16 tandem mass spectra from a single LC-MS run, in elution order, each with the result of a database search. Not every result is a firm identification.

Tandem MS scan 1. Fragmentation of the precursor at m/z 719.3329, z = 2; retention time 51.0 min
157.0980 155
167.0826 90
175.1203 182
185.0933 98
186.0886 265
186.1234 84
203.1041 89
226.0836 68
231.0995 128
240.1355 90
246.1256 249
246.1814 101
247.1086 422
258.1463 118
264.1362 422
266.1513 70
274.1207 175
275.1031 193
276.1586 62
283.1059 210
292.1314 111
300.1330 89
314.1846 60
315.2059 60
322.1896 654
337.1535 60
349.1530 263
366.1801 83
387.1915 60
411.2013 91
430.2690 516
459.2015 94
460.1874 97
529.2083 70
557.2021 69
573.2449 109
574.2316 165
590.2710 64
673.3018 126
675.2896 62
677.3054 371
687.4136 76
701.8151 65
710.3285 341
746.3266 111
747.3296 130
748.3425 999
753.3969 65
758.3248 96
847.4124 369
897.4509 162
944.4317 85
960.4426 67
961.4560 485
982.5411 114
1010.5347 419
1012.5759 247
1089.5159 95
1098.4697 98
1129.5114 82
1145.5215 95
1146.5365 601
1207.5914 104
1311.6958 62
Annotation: y1 (175.1203); int GQ (186.0886); int VAS-H2O (240.1355); int VAS (258.1463); a2 (264.1362); b2-H2O (274.1207); b2-NH3 (275.1031); b2 (292.1314); int GQN (300.1330); y2 (322.1896); b3 (349.1530); int VASH(ox) (411.2013); b4-H2O (459.2015); b4-NH3 (460.1874); b5-H2O (573.2449); b5-NH3 (574.2316); y4 (590.2710); b6-NH3 (673.3018); y5 (677.3054); precursor-H2O++ (710.3285); y6 (748.3425); y7 (847.4124); y8-NH3 (944.4317); y8 (961.4560); y9 (1089.5159); b10-H2O (1098.4697); y10-NH3 (1129.5114); y10 (1146.5365)
Leading candidate: QYGQNVASH(ox)DFR
ID confidence: 0.75

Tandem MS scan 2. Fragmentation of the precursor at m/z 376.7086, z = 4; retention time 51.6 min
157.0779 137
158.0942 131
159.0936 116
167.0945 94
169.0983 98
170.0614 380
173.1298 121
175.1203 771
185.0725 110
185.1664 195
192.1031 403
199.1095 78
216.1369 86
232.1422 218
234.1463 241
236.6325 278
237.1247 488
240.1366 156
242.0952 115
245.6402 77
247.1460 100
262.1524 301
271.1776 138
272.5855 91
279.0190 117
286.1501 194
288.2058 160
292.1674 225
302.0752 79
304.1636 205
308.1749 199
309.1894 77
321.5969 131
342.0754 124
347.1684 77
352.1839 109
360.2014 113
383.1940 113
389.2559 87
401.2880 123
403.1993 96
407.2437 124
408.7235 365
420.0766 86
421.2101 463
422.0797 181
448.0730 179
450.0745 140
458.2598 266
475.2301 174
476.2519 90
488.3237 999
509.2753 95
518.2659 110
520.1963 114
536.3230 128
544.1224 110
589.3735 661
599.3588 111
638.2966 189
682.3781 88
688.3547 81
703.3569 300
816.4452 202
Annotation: y2-H2O (216.1369); y2 (234.1463); b5-H2O++ (286.1501); b2 (292.1674); y5++ (352.1839); b3-H2O (403.1993); int VIH(cam) (407.2437); y6++ (408.7235); b3 (421.2101); y7++ (458.2598); y4 (509.2753); b4 (518.2659); y5 (703.3569); y6 (816.4452)
Leading candidate: YKEPAVIH(cam)FQSK
ID confidence: 0.90

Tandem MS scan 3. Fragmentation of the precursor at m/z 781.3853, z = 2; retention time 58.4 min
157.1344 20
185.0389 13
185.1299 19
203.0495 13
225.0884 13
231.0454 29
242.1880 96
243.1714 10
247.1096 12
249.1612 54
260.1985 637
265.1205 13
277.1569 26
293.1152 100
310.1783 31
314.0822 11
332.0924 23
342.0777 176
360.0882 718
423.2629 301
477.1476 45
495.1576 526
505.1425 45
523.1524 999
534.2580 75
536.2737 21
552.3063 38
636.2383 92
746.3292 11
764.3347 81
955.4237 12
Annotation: -
Leading candidate: not identified

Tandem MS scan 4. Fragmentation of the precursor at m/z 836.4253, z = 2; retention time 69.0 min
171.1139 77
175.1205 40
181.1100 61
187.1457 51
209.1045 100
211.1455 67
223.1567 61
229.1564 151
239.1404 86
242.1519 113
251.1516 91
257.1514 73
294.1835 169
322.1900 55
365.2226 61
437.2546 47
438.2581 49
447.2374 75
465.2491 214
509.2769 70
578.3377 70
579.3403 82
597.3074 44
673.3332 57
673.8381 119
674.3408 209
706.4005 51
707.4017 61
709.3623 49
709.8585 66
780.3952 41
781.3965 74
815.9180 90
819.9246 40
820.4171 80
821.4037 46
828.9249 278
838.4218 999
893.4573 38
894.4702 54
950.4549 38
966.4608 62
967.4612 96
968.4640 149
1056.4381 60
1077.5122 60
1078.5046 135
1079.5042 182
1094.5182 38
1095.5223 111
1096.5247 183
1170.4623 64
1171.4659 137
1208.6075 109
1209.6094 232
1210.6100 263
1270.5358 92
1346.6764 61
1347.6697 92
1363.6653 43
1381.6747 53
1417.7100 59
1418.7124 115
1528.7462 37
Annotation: a2 (229.1564); b2-H2O (239.1404); b2 (257.1514); y2 (294.1835); y3 (365.2226); a4 (437.2546); b4-H2O (447.2374); b4 (465.2491); y5 (509.2769); b5 (578.3377); b6 (706.4005); y8 (780.3952); y10 (966.4608); y11 (1094.5182)
Leading candidate: (ac)-TLAHLQEGPSSGSAFK
ID confidence: 0.85

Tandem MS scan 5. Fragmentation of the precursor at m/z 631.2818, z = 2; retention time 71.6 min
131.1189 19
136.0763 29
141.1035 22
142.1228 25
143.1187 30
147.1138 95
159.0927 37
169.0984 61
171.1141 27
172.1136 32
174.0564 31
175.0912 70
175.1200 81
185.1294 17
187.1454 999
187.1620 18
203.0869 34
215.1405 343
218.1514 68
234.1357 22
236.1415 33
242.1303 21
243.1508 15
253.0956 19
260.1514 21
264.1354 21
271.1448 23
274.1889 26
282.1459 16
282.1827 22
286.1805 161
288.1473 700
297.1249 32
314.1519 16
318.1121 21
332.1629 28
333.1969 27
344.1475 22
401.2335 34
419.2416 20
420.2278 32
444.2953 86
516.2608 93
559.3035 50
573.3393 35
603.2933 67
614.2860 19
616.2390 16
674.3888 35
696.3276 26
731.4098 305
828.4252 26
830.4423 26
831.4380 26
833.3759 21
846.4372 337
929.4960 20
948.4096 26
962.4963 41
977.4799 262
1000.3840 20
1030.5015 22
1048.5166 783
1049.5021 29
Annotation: y1 (147.1138); imm. W (159.0927); y2 (218.1514); b2 (314.1519); y6 (696.3276); y7 (833.3759); y8 (948.4096)
Leading candidate: (+26)-TWDHFTDDAK
ID confidence: 0.40

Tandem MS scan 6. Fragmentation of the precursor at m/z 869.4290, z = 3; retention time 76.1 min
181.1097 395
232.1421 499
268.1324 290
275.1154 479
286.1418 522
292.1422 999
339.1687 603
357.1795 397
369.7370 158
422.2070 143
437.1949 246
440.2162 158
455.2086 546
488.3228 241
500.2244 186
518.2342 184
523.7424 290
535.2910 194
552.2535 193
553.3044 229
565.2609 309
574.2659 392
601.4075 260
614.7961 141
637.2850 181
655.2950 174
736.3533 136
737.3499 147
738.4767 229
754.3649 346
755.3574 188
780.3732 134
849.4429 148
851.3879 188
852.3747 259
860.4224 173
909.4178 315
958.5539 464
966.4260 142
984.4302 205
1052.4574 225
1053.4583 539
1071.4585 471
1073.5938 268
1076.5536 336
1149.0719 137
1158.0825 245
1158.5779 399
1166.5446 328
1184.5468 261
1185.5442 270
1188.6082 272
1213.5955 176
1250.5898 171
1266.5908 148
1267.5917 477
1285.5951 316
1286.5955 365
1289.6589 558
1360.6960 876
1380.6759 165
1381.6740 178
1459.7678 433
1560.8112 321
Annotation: b2-NH3 (275.1154); b2 (292.1422); y6++ (369.7370); b3-H2O (437.1949); b3 (455.2086); y4 (488.3228); b8++ (523.7424); b9-H2O++ (565.2609); b9++ (574.2659); y5 (601.4075); b10-H2O++ (614.7961); b6 (780.3732); y15++ (849.4429); b7 (909.4178); y8 (958.5539); y19++ (1076.5536); y20-H2O++ (1149.0719); y20++ (1158.0825); y20++ isotope (1158.5779); y10 (1188.6082); y21-NH3++ (1213.5955); y11 (1289.6589); y12 (1360.6960); y13 (1459.7678); y14 (1560.8112)
Leading candidate: (+26)-HQYPVEEHTVATDDGYHLTVLR
ID confidence: 0.70

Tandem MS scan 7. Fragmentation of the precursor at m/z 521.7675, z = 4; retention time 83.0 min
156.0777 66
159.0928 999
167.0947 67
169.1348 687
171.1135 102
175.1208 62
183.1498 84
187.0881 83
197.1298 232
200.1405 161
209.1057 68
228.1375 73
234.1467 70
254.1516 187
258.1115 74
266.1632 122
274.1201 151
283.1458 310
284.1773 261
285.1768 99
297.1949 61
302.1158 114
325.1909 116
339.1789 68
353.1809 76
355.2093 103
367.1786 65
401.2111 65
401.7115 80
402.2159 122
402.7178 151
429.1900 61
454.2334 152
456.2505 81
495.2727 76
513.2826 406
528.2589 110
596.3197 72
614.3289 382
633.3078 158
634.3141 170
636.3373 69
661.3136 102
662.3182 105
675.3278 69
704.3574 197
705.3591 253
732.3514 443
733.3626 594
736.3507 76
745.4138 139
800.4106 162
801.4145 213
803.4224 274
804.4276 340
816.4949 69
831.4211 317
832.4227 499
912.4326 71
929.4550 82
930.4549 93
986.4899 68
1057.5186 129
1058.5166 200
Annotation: imm. W (159.0928); b2 (171.1135); int VGA (228.1375); int GVP (254.1516); int GAE (258.1115); y2-H2O (266.1632); y2 (284.1773); int PVGA (325.1909); y10+++ (353.1809); y3 (355.2093); int AYH(cam) (429.1900); int PVGAE (454.2334); y4 (456.2505); y5-H2O (495.2727); y5 (513.2826); b4 (528.2589); y6-H2O (596.3197); y6 (614.3289); y18+++ (662.3182); b5 (675.3278); a6 (704.3574); y14++ (705.3591); b6 (732.3514); y7 (800.4106); a7 (803.4224); b7 (831.4211); y8-NH3 (912.4326); y8 (929.4550); y8 isotope (930.4549); y10 (1057.5186)
Leading candidate: VAYH(cam)FGVPVGAEWTGTAHK
ID confidence: 0.45
Next best: (cam)-VAYHFGVPVGAEWTGTAHK (0.25)

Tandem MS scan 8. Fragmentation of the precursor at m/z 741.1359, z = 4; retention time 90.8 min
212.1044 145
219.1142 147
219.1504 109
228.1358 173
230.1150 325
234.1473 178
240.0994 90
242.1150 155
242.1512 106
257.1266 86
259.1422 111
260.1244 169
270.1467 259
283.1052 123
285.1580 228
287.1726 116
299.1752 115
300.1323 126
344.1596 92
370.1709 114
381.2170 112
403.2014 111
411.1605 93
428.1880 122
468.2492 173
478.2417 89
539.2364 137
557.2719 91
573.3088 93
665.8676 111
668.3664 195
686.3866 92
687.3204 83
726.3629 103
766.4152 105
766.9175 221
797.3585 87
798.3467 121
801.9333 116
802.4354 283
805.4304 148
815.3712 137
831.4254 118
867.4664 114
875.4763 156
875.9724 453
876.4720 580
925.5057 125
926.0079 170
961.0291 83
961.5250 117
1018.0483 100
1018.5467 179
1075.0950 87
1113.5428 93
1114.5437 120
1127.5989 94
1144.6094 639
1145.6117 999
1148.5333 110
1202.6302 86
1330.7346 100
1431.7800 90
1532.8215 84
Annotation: y2 (234.1473); b3-H2O (242.1150); b3 (260.1244); int NAV (285.1580); int INA (299.1752); int QGN (300.1323); b4-H2O (370.1709); y3 (381.2170); y4 (468.2492); y6 (668.3664); y13++ (766.4152); b8-H2O (797.3585); b8-NH3 (798.3467); y14++ (801.9333); y7 (805.4304); b8 (815.3712); y15++ (875.4763); b11 (1113.5428); b11 isotope (1114.5437); y10 (1144.6094)
Leading candidate: SATQGNQQINAVFATTK(cam)PEIHSLSFSK
ID confidence: 0.40

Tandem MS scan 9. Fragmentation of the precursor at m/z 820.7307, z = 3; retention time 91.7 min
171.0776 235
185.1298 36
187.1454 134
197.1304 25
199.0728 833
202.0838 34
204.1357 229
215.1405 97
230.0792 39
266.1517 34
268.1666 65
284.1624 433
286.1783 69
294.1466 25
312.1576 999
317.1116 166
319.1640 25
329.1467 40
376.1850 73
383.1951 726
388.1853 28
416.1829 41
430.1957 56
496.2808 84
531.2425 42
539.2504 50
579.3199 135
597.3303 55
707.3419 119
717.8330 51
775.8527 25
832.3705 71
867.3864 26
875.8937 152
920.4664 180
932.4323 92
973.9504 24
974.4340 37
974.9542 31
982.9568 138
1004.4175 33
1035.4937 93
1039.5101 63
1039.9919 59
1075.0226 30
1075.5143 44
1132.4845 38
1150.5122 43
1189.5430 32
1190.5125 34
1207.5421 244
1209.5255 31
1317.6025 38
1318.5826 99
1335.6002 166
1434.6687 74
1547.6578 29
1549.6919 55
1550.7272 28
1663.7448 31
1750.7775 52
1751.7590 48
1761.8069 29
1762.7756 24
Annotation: a2 (171.0776); int LA (185.1298); int LT-CO (187.1454); int LT-H2O (197.1304); b2 (199.0728); int SN (202.0838); y2 (204.1357); int LT (215.1405); int ND (230.0792); int ALT-H2O (268.1666); a3 (284.1624); int ALT (286.1783); b3-H2O (294.1466); b3 (312.1576); int SND (317.1116); y3 (319.1640); int NDV (329.1467); y4 (376.1850); b4 (383.1951); int SNDV (416.1829); int LSND (430.1957); b5 (496.2808); y5 (539.2504); b6-H2O (579.3199); b6 (597.3303); y7 (707.3419); y14++ (717.8330); y16++ (832.3705); y17-NH3++ (867.3864); y17++ (875.8937); y9 (920.4664); y18++ (932.4323); y19-H2O++ (973.9504); y19++ (982.9568); y10 (1035.4937); y20++ (1039.5101); y21++ (1075.0226); y11 (1150.5122); y12-NH3 (1190.5125); y12 (1207.5421); y13-H2O (1317.6025); y13-NH3 (1318.5826); y13 (1335.6002); y14 (1434.6687); y15 (1549.6919); y16 (1663.7448); y17 (1750.7775)
Leading candidate: (+26)-DGLALTLSNDVQGDDGRPAYGDGK
ID confidence: 0.90

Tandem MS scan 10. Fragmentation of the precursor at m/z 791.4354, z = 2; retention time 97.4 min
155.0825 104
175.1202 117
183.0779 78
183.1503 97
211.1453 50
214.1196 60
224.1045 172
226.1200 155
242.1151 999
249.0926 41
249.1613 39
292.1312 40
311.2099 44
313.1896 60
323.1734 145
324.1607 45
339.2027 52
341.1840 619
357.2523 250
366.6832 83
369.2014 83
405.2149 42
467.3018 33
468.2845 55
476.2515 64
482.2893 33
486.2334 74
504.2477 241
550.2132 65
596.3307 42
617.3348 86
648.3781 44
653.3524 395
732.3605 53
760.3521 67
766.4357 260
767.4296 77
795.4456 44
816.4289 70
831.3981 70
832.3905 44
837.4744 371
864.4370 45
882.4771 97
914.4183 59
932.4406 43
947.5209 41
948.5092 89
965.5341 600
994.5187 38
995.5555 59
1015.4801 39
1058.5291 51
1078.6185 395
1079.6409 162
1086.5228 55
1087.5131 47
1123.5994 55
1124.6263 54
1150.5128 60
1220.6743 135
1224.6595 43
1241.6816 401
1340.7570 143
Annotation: y1 (175.1202); a2 (214.1196); b2-H2O (224.1045); b2 (242.1151); a3 (313.1896); b3-H2O (323.1734); b3-NH3 (324.1607); b3 (341.1840); y3 (369.2014); int YIQ (405.2149); a4 (476.2515); y4 (482.2893); b4-H2O (486.2334); b4 (504.2477); y5 (596.3307); b5 (617.3348); y6 (653.3524); y7 (766.4357); b7 (816.4289); y8 (837.4744); y9-NH3 (948.5092); y9 (965.5341); y10 (1078.6185); y11-NH3 (1224.6595); y11 (1241.6816); y12 (1340.7570)
Leading candidate: (ac)-AQVYIQAIGNLGHR
ID confidence: 0.80

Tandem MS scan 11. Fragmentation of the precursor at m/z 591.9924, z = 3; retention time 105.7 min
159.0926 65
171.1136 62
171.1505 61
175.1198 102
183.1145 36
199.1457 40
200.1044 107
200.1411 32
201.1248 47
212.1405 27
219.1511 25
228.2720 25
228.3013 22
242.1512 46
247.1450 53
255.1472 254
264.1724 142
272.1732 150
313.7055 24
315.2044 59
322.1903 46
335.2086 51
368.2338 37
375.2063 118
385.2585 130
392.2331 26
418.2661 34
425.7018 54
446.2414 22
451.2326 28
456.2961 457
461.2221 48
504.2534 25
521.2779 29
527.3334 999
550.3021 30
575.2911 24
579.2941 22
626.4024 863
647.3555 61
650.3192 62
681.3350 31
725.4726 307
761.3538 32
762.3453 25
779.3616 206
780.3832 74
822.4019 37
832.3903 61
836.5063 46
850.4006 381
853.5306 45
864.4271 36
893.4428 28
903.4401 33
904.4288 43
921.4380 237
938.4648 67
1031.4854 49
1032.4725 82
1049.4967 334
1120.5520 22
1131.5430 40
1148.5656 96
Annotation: int VA (171.1136); int VV-CO (171.1505); y1 (175.1198); int VV (199.1457); int AQ (200.1044); int IQ (242.1512); y2-NH3 (255.1472); y5++ (264.1724); y2 (272.1732); y6++ (313.7055); y3-NH3 (368.2338); y3 (385.2585); b7++ (425.7018); y4 (456.2961); b8++ (461.2221); b4-NH3 (504.2534); b4 (521.2779); y5 (527.3334); y6 (626.4024); b5 (650.3192); y7 (725.4726); b6-H2O (761.3538); b6 (779.3616); a7 (822.4019); b7-H2O (832.3903); y8-NH3 (836.5063); b7 (850.4006); y8 (853.5306); a8 (893.4428); b8 (921.4380); b9-H2O (1031.4854); b9-NH3 (1032.4725); b9 (1049.4967); b10-NH3 (1131.5430); b10 (1148.5656)
Leading candidate: KIQEEEAAQVVAALPR with a sodium ion in place of a proton (+21.982 Da) (unlocalised)
ID confidence: 0.90

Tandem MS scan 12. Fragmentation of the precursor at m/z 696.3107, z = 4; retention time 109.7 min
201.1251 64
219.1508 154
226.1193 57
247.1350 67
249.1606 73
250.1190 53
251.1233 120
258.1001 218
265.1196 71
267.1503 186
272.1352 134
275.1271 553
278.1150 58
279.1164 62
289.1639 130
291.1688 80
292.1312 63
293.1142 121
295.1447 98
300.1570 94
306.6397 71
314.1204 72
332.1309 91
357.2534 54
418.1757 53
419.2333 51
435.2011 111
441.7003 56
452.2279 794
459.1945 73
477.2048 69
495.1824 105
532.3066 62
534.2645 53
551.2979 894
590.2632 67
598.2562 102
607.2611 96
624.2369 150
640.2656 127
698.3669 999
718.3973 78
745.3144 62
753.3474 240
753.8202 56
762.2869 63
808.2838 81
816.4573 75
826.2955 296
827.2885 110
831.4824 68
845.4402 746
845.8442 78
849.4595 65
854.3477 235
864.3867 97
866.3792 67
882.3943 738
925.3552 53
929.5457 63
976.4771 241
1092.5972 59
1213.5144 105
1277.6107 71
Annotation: a2 (247.1350); int YN-CO (250.1190); int MF-CO (251.1233); int YE-CO (265.1196); int FF-CO (267.1503); y2-NH3 (272.1352); b2 (275.1271); int YN (278.1150); int MF (279.1164); y2 (289.1639); int YE (293.1142); int FF (295.1447); int PSM(ox)-H2O (314.1204); int PSM(ox) (332.1309); y3-NH3 (435.2011); b6++ (441.7003); y3 (452.2279); b3-H2O (459.1945); b3 (477.2048); y4-NH3 (534.2645); y4 (551.2979); b9-H2O++ (598.2562); b9++ (607.2611); int PSM(ox)YE (624.2369); b4 (640.2656); y5 (698.3669); b5 (753.3474); y6 (845.4402); b13++ (854.3477); b6-H2O (864.3867); b6 (882.3943); y7 (976.4771); b9 (1213.5144); y10 (1277.6107)
Leading candidate: HHW(ox)YLEPSM(ox)YESDVMFFVYNR
ID confidence: 0.80
Next best: HHW(ox)YLEP(ox)SMYESDVMFFVYNR (0.05)

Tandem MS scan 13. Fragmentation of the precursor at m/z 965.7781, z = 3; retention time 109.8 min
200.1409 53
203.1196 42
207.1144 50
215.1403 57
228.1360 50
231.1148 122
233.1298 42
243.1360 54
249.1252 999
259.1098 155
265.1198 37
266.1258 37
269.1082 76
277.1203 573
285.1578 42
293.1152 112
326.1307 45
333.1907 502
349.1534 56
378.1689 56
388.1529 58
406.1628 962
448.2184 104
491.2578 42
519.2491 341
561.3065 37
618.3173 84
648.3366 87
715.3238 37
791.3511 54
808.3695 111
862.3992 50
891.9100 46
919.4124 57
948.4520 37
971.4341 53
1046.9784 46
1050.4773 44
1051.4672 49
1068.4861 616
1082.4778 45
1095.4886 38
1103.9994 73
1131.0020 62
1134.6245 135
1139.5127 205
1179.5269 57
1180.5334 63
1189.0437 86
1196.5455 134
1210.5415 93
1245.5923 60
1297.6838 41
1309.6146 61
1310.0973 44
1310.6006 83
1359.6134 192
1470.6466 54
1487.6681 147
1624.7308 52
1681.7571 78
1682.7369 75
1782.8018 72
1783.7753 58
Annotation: int EL-CO (215.1403); int EL (243.1360); a2 (249.1252); b2-H2O (259.1098); int YE-CO (265.1198); int HQ (266.1258); b2 (277.1203); int VAN (285.1578); int YE (293.1152); y3 (333.1907); int ANY (349.1534); a3 (378.1689); b3-H2O (388.1529); b3 (406.1628); y4 (448.2184); a4 (491.2578); b4 (519.2491); y5 (561.3065); b5 (618.3173); y6 (648.3366); y7 (808.3695); y15++ (891.9100); b8-H2O (948.4520); y8 (971.4341); y17++ (1046.9784); y9-H2O (1050.4773); y9-NH3 (1051.4672); y9 (1068.4861); y18-NH3++ (1095.4886); y18++ (1103.9994); y19-NH3++ (1131.0020); y19++ (1139.5127); y10-NH3 (1179.5269); y20-NH3++ (1180.5334); y20++ (1189.0437); y10 (1196.5455); y21++ (1245.5923); b22++ (1310.6006); y11 (1359.6134); y12-NH3 (1470.6466); y12 (1487.6681); y13 (1624.7308); y14 (1681.7571); y15 (1782.8018)
Leading candidate: (ac)-AYELVANYFTGHQYQPYC(cam)SIDGTR
ID confidence: 0.75

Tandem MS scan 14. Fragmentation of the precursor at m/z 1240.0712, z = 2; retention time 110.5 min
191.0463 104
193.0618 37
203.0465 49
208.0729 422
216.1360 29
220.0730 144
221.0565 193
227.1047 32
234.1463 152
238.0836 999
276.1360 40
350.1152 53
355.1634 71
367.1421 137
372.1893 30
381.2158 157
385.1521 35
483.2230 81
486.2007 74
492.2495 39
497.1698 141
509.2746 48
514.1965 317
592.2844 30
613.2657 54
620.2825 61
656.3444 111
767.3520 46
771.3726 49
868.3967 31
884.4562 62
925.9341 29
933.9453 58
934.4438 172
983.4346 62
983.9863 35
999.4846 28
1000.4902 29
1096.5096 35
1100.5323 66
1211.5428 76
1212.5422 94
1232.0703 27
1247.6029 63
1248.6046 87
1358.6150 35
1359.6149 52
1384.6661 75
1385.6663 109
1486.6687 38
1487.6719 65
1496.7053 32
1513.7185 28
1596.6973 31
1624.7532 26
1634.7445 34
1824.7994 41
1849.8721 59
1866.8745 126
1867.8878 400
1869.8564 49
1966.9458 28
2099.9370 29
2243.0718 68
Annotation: -
Leading candidate: no reliable match

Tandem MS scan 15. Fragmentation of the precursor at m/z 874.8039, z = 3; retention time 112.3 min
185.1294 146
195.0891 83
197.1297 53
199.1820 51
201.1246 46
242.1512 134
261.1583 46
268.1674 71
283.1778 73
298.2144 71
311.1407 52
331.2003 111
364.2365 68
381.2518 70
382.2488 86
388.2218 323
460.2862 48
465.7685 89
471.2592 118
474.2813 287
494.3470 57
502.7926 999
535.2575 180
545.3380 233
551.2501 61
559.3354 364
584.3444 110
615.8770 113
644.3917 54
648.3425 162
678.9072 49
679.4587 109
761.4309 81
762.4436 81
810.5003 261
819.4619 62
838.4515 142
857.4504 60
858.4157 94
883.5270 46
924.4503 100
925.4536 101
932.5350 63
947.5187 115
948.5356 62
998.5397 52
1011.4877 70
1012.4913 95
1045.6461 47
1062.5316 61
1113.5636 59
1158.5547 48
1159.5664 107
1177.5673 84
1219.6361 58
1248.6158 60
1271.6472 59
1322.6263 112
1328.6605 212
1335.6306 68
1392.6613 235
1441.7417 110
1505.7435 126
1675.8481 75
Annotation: int AL (185.1294); int HG (195.0891); int PV (197.1297); int PVA (268.1674); b2 (283.1778); int ALL (298.2144); y3 (331.2003); b3-H2O (364.2365); int PVAL (381.2518); b3 (382.2488); y4 (388.2218); b8-NH3++ (465.7685); y5-CH4SO (471.2592); b8++ (474.2813); b9++ (502.7926); y5 (535.2575); b10++ (559.3354); y6-CH4SO (584.3444); b11++ (615.8770); b12++ (644.3917); y6 (648.3425); b13-H2O++ (678.9072); b6 (679.4587); y7 (761.4309); b7 (810.5003); b16++ (838.4515); y8 (947.5187); y9-CH4SO (998.5397); y9 (1062.5316); y10-CH4SO (1113.5636); y10-H2O (1159.5664); y10 (1177.5673); y11 (1248.6158); y13-CH4SO (1328.6605); y12 (1335.6306); y13 (1392.6613); y14-CH4SO (1441.7417); y14 (1505.7435); y16 (1675.8481)
Leading candidate: (cam)-KPVALLMHGLLGSADDWLLM(ox)GPSK
ID confidence: 0.45
Next best: K(cam)PVALLMHGLLGSADDWLLM(ox)GPSK (0.25)

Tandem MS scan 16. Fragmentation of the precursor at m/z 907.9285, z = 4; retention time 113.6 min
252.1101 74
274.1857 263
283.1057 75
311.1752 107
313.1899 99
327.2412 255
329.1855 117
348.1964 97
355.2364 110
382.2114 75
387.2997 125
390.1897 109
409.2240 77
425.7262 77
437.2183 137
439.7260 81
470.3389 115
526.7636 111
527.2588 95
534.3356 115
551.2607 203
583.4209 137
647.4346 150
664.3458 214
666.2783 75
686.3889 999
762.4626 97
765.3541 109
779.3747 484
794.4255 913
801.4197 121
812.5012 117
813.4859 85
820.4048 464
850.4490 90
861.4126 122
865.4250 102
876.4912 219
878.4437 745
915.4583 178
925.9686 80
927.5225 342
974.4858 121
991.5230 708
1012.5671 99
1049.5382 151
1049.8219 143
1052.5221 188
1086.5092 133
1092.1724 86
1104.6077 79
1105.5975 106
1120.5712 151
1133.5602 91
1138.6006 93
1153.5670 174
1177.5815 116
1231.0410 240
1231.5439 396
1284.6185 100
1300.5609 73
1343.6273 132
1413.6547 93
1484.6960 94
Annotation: y2 (274.1857); a4 (327.2412); int SIF (348.1964); b4 (355.2364); y9++ (526.7636); y6 (686.3889); y7 (801.4197); y8 (915.4583); b9-NH3 (927.5225); y9 (1052.5221); y29+++ (1092.1724); y10 (1153.5670); y22++ (1231.0410); y22++ isotope (1231.5439); y11 (1284.6185); y12 (1413.6547); y13 (1484.6960)
Leading candidate: VAAIQ(deam)SIFISHPTGEMMQAMAEMTHNDPSVEVR
ID confidence: 0.30
Next best: VAAIQSIFISHPTGEMMQ(deam)AMAEMTHNDPSVEVR (0.25); VAAIQSIFISHPTGEMMQAMAEMTHNDPSVEVR at M+1 (0.25)

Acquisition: organism=Bombyx mori. Experimental condition: material: whole animal; time: egg, freshly laid (white); stage: egg. Protease: trypsin. The instrument was Orbitrap Exploris 480, and the fragmentation method was HCD.